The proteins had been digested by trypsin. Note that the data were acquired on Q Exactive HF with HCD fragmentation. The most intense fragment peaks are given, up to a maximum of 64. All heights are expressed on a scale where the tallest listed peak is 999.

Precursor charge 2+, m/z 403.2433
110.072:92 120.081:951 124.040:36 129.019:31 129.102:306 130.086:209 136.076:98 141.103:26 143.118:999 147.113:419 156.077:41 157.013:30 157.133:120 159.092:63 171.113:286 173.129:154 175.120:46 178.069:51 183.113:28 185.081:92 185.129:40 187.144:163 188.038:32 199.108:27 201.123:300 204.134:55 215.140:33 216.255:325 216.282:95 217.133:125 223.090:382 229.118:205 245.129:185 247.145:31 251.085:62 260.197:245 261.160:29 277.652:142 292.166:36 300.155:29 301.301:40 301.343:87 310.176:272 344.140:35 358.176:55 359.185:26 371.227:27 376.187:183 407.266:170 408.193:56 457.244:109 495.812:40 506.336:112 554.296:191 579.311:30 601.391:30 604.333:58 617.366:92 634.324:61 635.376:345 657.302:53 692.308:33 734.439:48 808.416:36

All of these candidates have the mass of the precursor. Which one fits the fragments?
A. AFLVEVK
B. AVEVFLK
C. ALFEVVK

Answer: B

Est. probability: 99%
Ions assigned: F immonium 120.081, y1-H2O 129.102, y1-NH3 130.086, a2 143.118, y1 147.113, b2 171.113, VE-CO internal 201.123, VE internal 229.118, VF internal 247.145, y2 260.197, FL internal 261.160, b3 300.155, EVF-H2O internal 358.176, EVF internal 376.187, y3 407.266, y4 506.336, y5-H2O 617.366, y5 635.376, y6 734.439